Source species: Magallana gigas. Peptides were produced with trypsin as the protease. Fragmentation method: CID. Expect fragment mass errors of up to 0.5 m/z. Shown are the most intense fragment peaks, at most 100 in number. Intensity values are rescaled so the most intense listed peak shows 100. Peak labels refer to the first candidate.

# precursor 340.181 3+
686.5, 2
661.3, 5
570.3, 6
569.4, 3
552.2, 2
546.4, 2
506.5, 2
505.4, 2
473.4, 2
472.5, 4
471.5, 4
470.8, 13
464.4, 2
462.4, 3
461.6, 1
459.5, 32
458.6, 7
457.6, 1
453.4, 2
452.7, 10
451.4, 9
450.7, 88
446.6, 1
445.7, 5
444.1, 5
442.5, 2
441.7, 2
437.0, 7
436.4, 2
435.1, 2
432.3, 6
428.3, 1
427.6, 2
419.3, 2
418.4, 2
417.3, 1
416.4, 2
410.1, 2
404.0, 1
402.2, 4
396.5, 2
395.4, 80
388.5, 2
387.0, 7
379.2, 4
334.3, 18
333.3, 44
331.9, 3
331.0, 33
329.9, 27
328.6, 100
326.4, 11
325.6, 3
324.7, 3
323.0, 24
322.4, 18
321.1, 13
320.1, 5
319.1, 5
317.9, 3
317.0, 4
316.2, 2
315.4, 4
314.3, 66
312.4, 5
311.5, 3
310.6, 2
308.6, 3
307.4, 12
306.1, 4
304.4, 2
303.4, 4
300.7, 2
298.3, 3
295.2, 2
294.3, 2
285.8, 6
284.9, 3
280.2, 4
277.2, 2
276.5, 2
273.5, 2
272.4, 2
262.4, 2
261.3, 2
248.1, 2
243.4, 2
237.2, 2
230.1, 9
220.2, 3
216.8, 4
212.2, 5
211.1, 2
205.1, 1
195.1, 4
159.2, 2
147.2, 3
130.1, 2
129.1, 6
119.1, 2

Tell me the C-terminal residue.
K = lysine.

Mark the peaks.
147.2 [y1], 230.1 [b2], 322.4 [y5-18^2+], 331.0 [y5^2+], 333.3 [y2], 395.4 [y6^2+], 432.3 [y3], 459.5 [y7^2+], 546.4 [y4], 661.3 [y5], 686.5 [b6]

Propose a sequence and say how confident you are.
TQKDNVWK
Estimated confidence: 0.99
Other possibilities: n/a

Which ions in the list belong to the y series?
y1, y2, y3, y4, y5, y6 and y7.